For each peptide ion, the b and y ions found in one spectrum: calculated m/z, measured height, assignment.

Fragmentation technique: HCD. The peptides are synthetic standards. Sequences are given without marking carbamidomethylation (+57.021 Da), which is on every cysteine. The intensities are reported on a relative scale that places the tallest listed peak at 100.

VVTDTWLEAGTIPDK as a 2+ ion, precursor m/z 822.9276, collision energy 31
147.113	16 (y1)
199.144	26 (b2)
262.140	12 (y2)
300.192	3 (b3)
359.193	100 (y3)
415.219	4 (b4)
472.277	7 (y4)
516.266	4 (b5)
573.324	2 (y5)
630.346	12 (y6)
701.383	16 (y7)
702.346	3 (b6)
830.425	19 (y8)
943.509	25 (y9)
1129.589	16 (y10)
1230.636	7 (y11)
1345.663	6 (y12)
1446.711	15 (y13)

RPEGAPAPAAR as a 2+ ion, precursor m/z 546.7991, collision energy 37
175.119	90 (y1)
246.156	5 (y2)
254.161	23 (b2)
256.135	1 (b5²⁺)
291.672	2 (y6²⁺)
304.661	7 (b6²⁺)
317.193	1 (y3)
340.180	8 (b7²⁺)
383.204	20 (b3)
388.706	15 (b8²⁺)
414.246	12 (y4)
424.225	10 (b9²⁺)
440.225	5 (b4)
459.743	2 (b10²⁺)
468.749	18 (y10²⁺)
485.283	2 (y5)
511.262	17 (b5)
582.336	41 (y6)
653.373	9 (y7)
679.352	100 (b7)
710.394	61 (y8)
839.437	29 (y9)
847.442	26 (b9)
918.479	32 (b10)
936.490	97 (y10)

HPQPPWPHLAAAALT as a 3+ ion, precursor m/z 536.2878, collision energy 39
120.066	100 (y1)
233.150	7 (y2)
235.119	69 (b2)
363.178	18 (b3)
372.185	10 (b6²⁺)
420.711	16 (b7²⁺)
460.230	6 (b4)
489.241	74 (b8²⁺)
545.783	35 (b9²⁺)
581.301	45 (b10²⁺)
616.820	33 (b11²⁺)
652.338	9 (b12²⁺)
743.362	35 (b6)
840.415	9 (b7)

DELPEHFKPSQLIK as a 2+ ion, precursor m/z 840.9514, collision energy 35
147.113	27 (y1)
245.077	100 (b2)
260.197	20 (y2)
358.161	11 (b3)
373.281	8 (y3)
455.214	2 (b4)
480.797	1 (y8²⁺)
501.340	2 (y4)
549.327	20 (y9²⁺)
584.256	1 (b5)
588.372	3 (y5)
613.848	5 (y10²⁺)
654.815	2 (b11²⁺)
662.375	39 (y11²⁺)
685.424	48 (y6)
711.357	5 (b12²⁺)
718.917	10 (y12²⁺)
721.315	12 (b6)
783.438	1 (y13²⁺)
813.519	20 (y7)
868.384	9 (b7)
960.588	16 (y8)
996.479	7 (b8)
1097.647	9 (y9)
1226.689	3 (y10)
1308.622	2 (b11)
1323.742	10 (y11)
1421.706	1 (b12)

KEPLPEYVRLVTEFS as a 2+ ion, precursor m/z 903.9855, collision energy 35
106.050	4 (y1)
253.118	23 (y2)
258.145	34 (b2)
355.198	9 (b3)
382.161	2 (y3)
468.282	24 (b4)
483.209	2 (y4)
662.885	1 (b11²⁺)
670.348	15 (y11²⁺)
713.409	2 (b12²⁺)
726.890	1 (y12²⁺)
775.417	2 (y13²⁺)
777.930	3 (b13²⁺)
851.462	10 (y7)
851.464	10 (b14²⁺)
950.531	8 (y8)
1113.594	18 (y9)
1242.636	8 (y10)
1324.762	1 (b11)
1339.689	100 (y11)
1452.773	3 (y12)
1549.826	6 (y13)

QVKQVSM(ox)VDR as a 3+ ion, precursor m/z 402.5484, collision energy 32
175.119	100 (y1)
195.111	6 (y3²⁺)
228.134	4 (b2)
290.146	35 (y2)
312.145	5 (y5²⁺)
356.229	16 (b3)
389.214	82 (y3)
458.750	7 (b8²⁺)
484.288	6 (b4)
489.755	9 (y8²⁺)
536.250	28 (y4)
623.282	30 (y5)
722.350	5 (y6)

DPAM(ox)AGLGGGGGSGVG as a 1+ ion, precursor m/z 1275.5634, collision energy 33
175.108	2 (y2)
213.087	9 (b2)
232.129	1 (y3)
284.124	33 (b3)
319.161	3 (y4)
376.183	4 (y5)
431.159	68 (b4)
433.204	5 (y6)
490.226	9 (y7)
502.197	58 (b5)
547.247	13 (y8)
559.218	100 (b6)
604.269	33 (y9)
672.302	82 (b7)
717.353	18 (y10)
729.324	40 (b8)
774.374	27 (y11)
786.345	19 (b9)
843.367	13 (b10)
845.411	16 (y12)
900.388	8 (b11)
957.409	9 (b12)
992.447	6 (y13)
1044.442	6 (b13)
1063.484	2 (y14)
1101.463	5 (b14)
1160.536	4 (y15)
1200.531	8 (b15)

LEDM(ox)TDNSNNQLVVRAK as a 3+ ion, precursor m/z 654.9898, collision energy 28
147.113	1 (y1)
218.150	1 (y2)
243.134	36 (b2)
343.240	1 (y6²⁺)
358.161	9 (b3)
374.251	8 (y3)
407.269	1 (y7²⁺)
464.290	3 (y8²⁺)
473.319	14 (y4)
505.196	5 (b4)
521.312	1 (y9²⁺)
564.828	5 (y10²⁺)
572.388	24 (y5)
621.849	16 (y11²⁺)
679.363	19 (y12²⁺)
685.472	22 (y6)
729.887	31 (y13²⁺)
803.404	20 (y14²⁺)
813.531	6 (y7)
835.314	1 (b7)
860.918	100 (y15²⁺)
925.439	36 (y16²⁺)
927.573	4 (y8)
1128.648	1 (y10)
1150.432	1 (b10)
1242.691	3 (y11)

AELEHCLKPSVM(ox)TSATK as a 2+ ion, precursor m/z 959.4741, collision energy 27
201.087	9 (b2)
248.160	12 (y2)
314.171	5 (b3)
319.198	11 (y3)
406.230	11 (y4)
443.214	5 (b4)
507.277	10 (y5)
580.273	38 (b5)
654.313	15 (y6)
738.371	57 (y13²⁺)
740.303	37 (b6)
800.379	10 (b14²⁺)
802.892	10 (y14²⁺)
835.897	13 (b15²⁺)
853.387	52 (b7)
859.434	34 (y15²⁺)
886.421	15 (b16²⁺)
937.466	100 (y9)
981.482	56 (b8)
1065.561	27 (y10)
1178.645	16 (y11)
1264.635	11 (b11)
1338.676	21 (y12)
1670.788	6 (b15)

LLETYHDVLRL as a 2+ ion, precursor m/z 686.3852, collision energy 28
132.102	1 (y1)
227.175	53 (b2)
288.203	10 (y2)
356.218	17 (b3)
376.724	13 (y6²⁺)
401.287	9 (y3)
457.266	11 (b4)
458.256	11 (y7²⁺)
500.355	17 (y4)
508.780	35 (y8²⁺)
573.301	84 (y9²⁺)
615.382	33 (y5)
620.329	5 (b5)
620.838	32 (b10²⁺)
629.843	100 (y10²⁺)
752.441	59 (y6)
757.388	8 (b6)
872.415	7 (b7)
915.505	28 (y7)
971.483	4 (b8)
1016.552	34 (y8)
1084.567	3 (b9)
1145.595	46 (y9)
1258.679	3 (y10)

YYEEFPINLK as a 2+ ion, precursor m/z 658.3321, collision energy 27
147.113	6 (y1)
260.197	7 (y2)
292.692	8 (y5²⁺)
327.134	87 (b2)
366.226	4 (y6²⁺)
374.240	23 (y3)
430.747	1 (y7²⁺)
456.177	24 (b3)
487.324	5 (y4)
495.269	1 (y8²⁺)
576.800	7 (y9²⁺)
584.377	100 (y5)
585.219	13 (b4)
731.445	50 (y6)
732.288	3 (b5)
829.340	1 (b6)
860.488	42 (y7)
942.424	1 (b7)
989.530	100 (y8)
1056.467	1 (b8)
1152.594	15 (y9)
1169.551	1 (b9)

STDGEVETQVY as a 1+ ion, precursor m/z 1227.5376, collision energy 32
182.081	17 (y1)
189.087	10 (b2)
281.150	10 (y2)
304.114	13 (b3)
361.135	18 (b4)
490.178	100 (b5)
510.256	4 (y4)
589.246	68 (b6)
718.289	37 (b7)
819.337	20 (b8)
947.395	22 (b9)
1046.464	10 (b10)

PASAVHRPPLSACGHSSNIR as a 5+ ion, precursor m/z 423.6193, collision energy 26
169.097	10 (b2)
175.119	9 (y1)
256.129	4 (b3)
272.821	32 (b8³⁺)
282.150	3 (b6²⁺)
305.172	10 (b9³⁺)
327.166	25 (b4)
342.866	40 (b10³⁺)
357.188	11 (y6²⁺)
360.201	12 (b7²⁺)
371.877	21 (b11³⁺)
385.699	21 (y7²⁺)
402.246	4 (y3)
408.727	26 (b8²⁺)
426.235	5 (b5)
457.254	9 (b9²⁺)
465.714	55 (y8²⁺)
465.898	8 (y13³⁺)
489.278	20 (y4)
501.233	43 (y9²⁺)
513.593	4 (b15³⁺)
513.796	20 (b10²⁺)
517.932	18 (y14³⁺)
544.749	100 (y10²⁺)
557.312	12 (b11²⁺)
563.618	62 (y15³⁺)
576.310	60 (y5)
592.830	4 (b12²⁺)
596.641	12 (y16³⁺)
601.291	5 (y11²⁺)
620.320	13 (y17³⁺)
649.331	7 (y18³⁺)
698.344	4 (y13²⁺)
713.369	4 (y6)
770.390	8 (y7)
930.421	4 (y8)